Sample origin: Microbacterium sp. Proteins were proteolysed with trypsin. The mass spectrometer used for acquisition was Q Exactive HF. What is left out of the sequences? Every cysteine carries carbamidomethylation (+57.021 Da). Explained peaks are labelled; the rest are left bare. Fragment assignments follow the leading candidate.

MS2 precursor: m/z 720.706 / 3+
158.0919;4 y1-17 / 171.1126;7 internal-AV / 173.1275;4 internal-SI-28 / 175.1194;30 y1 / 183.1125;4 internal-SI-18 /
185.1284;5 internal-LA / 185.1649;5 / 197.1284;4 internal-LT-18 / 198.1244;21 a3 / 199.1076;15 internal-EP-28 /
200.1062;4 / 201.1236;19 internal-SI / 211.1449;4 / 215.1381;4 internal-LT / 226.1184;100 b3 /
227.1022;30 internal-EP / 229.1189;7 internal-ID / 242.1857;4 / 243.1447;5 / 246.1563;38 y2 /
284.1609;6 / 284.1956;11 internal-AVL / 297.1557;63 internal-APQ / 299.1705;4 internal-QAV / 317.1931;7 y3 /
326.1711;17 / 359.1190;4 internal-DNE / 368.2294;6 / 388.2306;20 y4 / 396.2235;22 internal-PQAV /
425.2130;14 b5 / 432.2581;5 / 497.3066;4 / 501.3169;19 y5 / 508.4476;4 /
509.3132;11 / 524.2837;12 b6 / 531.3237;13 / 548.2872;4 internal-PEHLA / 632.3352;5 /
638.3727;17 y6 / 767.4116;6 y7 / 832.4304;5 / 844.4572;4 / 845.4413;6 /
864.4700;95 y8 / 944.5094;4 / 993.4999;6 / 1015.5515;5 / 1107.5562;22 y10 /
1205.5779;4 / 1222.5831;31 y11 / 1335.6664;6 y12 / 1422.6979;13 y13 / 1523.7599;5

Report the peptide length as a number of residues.
The peptide has 21 residues.

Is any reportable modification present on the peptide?
Modifications to report: none.

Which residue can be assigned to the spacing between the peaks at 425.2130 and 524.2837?
Delta = 99.0707; match: valine (V) (residue mass 99.0684).

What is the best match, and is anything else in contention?
GAPQAVLTSIDNEPEHLAAAR - confident, 99%